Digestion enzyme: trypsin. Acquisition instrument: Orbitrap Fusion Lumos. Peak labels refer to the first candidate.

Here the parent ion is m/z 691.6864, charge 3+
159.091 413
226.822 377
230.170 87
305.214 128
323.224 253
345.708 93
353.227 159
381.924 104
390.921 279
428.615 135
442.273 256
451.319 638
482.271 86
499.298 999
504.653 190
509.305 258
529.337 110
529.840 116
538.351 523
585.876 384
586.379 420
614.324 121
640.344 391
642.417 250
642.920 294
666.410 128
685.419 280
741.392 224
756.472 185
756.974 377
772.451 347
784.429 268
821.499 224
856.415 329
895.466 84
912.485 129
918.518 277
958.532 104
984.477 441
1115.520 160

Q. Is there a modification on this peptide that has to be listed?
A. Yes; a TMTpro tag on the N-terminus and a TMTpro tag on K12.

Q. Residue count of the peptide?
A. The peptide has 12 residues.

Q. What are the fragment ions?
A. W immonium at 159.091; tag ion at 305.214; y1 at 451.319; b2 at 509.305; y2 at 538.351; b3 at 640.344; y3 at 685.419; b4 at 741.392; y4 at 772.451; b5 at 856.415; y5 at 958.532; b6 at 984.477; b7 at 1115.520

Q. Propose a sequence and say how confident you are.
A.
  (tmtpro)-GFMTDQMWSFSK(tmtpro)	0.99

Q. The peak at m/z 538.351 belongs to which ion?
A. That peak, m/z 538.351, is y2: the last 2 residues (SK), charge 1+.